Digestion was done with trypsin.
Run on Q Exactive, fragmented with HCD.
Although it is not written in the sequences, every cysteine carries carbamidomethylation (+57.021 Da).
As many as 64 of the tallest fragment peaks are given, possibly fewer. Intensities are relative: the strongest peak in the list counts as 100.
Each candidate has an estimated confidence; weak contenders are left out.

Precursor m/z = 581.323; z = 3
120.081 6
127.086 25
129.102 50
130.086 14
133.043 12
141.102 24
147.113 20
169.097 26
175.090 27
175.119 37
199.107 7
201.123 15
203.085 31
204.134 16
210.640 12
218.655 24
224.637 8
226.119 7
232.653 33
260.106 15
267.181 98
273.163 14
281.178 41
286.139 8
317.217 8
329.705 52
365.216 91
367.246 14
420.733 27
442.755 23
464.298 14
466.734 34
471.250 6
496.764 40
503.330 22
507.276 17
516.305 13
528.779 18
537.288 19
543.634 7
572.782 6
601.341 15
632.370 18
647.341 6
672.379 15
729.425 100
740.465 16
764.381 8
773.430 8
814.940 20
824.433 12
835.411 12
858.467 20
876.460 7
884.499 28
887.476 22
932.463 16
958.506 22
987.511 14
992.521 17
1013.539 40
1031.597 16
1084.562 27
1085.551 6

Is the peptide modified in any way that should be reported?
The answer is no.

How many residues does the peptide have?
A total of 15 residues.

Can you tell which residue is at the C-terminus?
Arginine, symbol R.

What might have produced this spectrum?
LPRPPPPEEPESLKR
Estimated probability: 99%
Alternatives: none

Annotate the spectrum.
y1 (175.119); int(SL) (201.123); b4++ (232.653); b5++ (281.178); b6++ (329.705); y6++ (365.216); b3 (367.246); y7-H2O++ (420.733); b8++ (442.755); b4 (464.298); y4 (503.330); b9++ (507.276); y14+++ (543.634); y5 (632.370); y6 (729.425); y14++ (814.940); y7 (858.467); b8 (884.499); y8 (987.511); b9 (1013.539); y9 (1084.562)